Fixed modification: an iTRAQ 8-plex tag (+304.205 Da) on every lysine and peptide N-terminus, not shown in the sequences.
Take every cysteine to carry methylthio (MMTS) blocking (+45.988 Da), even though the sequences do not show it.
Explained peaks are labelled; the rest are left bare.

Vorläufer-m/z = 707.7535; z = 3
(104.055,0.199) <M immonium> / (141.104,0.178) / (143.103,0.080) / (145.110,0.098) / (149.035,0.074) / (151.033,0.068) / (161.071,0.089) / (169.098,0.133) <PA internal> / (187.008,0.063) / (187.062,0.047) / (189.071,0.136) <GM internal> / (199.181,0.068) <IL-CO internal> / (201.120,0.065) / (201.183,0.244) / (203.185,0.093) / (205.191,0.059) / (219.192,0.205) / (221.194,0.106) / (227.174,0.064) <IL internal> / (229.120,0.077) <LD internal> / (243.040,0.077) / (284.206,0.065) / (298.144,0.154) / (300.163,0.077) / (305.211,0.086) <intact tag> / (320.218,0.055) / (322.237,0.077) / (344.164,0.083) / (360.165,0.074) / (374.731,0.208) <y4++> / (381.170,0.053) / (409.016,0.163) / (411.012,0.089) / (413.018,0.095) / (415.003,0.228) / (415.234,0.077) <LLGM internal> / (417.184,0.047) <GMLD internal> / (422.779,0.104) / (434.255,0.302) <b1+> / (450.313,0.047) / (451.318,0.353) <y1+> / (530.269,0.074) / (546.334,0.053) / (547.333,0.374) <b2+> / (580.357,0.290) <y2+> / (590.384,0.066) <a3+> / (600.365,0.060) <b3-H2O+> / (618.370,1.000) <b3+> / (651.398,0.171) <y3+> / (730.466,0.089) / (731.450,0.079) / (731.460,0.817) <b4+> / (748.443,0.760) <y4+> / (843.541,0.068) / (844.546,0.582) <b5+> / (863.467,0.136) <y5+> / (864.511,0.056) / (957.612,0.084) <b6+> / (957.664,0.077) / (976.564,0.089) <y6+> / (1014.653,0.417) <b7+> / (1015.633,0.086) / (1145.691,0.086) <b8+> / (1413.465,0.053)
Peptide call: ELAILLGMLDPAEK - high
Formula: C82[13C]14H165N21[15N]2O27S
Monoisotopic mass: 2120.2376 Da
Explained intensity: 65%
Bond coverage: 13 of 13
Protein's organism: Homo sapiens
Neutral mass: 2120.239 Da
Order not shown by the fragments: none

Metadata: Sample from Homo sapiens. The digest was prepared with trypsin. Analysis was carried out on TripleTOF 5600.